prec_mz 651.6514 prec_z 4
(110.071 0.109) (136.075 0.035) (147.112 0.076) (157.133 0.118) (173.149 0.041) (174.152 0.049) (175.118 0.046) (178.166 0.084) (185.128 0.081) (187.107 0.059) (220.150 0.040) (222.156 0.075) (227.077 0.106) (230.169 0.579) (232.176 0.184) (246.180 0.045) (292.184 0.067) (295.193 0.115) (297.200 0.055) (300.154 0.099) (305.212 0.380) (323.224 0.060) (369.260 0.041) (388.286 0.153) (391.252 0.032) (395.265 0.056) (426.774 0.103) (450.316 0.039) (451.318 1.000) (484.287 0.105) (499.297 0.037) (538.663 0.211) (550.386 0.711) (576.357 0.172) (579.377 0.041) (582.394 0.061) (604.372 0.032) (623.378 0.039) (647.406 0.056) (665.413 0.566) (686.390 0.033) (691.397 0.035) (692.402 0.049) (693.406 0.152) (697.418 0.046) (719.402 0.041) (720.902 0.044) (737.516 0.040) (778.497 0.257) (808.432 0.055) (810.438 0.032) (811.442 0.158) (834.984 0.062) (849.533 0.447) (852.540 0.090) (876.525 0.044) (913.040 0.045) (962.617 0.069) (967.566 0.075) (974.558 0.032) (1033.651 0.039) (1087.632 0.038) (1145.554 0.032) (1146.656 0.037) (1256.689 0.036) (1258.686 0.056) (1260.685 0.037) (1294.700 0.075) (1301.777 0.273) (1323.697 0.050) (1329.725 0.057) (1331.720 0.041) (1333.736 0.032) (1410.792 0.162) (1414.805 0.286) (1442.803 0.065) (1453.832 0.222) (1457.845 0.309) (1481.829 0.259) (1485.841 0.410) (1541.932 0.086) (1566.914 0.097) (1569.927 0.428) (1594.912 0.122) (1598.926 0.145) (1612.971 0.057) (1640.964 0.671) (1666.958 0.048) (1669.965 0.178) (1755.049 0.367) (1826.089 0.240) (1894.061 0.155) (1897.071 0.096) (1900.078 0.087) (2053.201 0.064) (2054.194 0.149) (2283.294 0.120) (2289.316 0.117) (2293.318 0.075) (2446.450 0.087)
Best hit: [TMTpro]-K[TMTpro]DDK[TMTpro]GNAIALDVK[TMTpro] - secure
Modifications: a TMTpro tag on the N-terminus, a TMTpro tag on K1, a TMTpro tag on K4 and a TMTpro tag on K13
Elemental formula: C91[13C]28H203N21[15N]8O33
Monoisotopic mass: 2602.5800 Da
Share of listed intensity explained: 36%
Precursor neutral mass: 2602.576 Da
Order taken from the database: K4-N6
Annotation:
m/z 300.154: int(ALD)
m/z 305.212: tag ion
m/z 369.260: b1 2+
m/z 426.774: b2 2+
m/z 451.318: y1
m/z 484.287: b3 2+
m/z 550.386: y2
m/z 604.372: int(K[TMTpro]GN)
m/z 647.406: y3-H2O
m/z 665.413: y3
m/z 719.402: int(DK[TMTpro]GN)
m/z 737.516: b1
m/z 778.497: y4
m/z 849.533: y5
m/z 852.540: b2
m/z 876.525: y11 2+
m/z 962.617: y6
m/z 967.566: b3
m/z 1033.651: y7
m/z 1755.049: b8
m/z 1826.089: b9
m/z 2054.194: b11

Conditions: Digestion was done with trypsin. Measurements were performed with Orbitrap Exploris 480 as the instrument. Processing: isotope clusters collapsed and converted to charge 1; other peaks left as measured.